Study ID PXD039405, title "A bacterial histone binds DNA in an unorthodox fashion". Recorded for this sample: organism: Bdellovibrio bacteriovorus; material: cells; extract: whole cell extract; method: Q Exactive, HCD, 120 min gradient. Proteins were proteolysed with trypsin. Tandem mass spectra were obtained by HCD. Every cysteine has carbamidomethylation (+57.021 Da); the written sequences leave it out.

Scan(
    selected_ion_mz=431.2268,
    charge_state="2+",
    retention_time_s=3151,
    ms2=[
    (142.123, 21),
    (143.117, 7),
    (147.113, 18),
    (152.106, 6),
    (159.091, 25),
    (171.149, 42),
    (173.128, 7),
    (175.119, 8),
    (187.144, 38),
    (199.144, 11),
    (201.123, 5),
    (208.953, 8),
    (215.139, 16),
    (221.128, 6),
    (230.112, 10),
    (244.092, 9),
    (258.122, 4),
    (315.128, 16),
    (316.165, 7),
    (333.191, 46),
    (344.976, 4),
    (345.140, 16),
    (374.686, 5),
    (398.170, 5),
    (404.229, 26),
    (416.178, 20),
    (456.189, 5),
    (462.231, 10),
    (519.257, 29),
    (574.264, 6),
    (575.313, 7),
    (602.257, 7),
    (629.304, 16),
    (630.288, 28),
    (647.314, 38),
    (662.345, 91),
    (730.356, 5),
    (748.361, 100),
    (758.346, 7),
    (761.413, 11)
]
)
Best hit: ITQDAWK (99%)
Modified residues: none
Formula: C39H60N10O12
Theoretical neutral mass: 860.4392 Da
Precursor error: -0.2 ppm
Share of listed intensity explained: 63%
Backbone bonds with an ion: 6 of 6
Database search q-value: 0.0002
Source protein: Cysteine--tRNA ligase (cysS, Q6MKR7)
Location: 343-349
Precursor neutral mass: 860.439 Da
Order not shown by the fragments: none
Identified fragments:
| m/z | ion |
|---|---|
| 147.11 | y1 |
| 159.09 | immonium W |
| 187.14 | a2 |
| 215.14 | b2 |
| 230.11 | int(TQ) |
| 244.09 | int(QD) |
| 258.12 | int(AW) |
| 315.13 | int(QDA) |
| 316.17 | y2-17 |
| 333.19 | y2 |
| 345.14 | int(TQD) |
| 374.69 | y6(2+) |
| 404.23 | y3 |
| 416.18 | int(TQDA) |
| 519.26 | y4 |
| 629.30 | y5-18 |
| 630.29 | y5-17 |
| 647.31 | y5 |
| 730.36 | y6-18 |
| 748.36 | y6 |